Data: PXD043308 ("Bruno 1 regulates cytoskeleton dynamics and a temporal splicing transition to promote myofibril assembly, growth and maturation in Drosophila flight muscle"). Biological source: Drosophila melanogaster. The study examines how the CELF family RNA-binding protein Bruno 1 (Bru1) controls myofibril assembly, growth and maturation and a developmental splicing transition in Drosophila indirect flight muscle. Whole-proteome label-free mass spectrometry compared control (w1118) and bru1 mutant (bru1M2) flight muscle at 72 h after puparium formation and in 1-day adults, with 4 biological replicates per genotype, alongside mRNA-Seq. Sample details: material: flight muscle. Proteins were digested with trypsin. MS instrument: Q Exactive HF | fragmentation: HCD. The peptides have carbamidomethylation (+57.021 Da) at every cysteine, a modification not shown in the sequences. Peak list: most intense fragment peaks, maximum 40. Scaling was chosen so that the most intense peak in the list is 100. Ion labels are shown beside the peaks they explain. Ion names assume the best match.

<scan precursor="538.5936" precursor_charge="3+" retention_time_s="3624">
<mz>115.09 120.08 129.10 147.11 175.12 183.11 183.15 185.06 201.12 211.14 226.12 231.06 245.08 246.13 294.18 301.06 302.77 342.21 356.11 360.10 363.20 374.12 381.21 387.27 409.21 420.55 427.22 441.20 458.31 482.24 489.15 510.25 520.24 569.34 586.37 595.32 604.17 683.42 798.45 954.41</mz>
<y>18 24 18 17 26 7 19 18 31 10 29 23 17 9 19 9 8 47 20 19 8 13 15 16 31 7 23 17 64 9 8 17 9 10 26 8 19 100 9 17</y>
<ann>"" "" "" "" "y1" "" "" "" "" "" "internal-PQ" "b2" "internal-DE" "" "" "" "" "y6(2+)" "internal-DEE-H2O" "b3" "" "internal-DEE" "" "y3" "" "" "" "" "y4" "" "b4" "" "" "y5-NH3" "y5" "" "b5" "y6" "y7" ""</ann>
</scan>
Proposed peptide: DDEEDLVDPQAVLR
Match confidence: 99%
Mods: none
Elemental formula: C67H108N18O28
Calculated monoisotopic mass: 1612.7580 Da
Matched intensity: 55%
Backbone bonds with an ion: 10 of 13
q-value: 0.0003
Observed mass: 1612.759 Da
Termini: one end was not made by the enzyme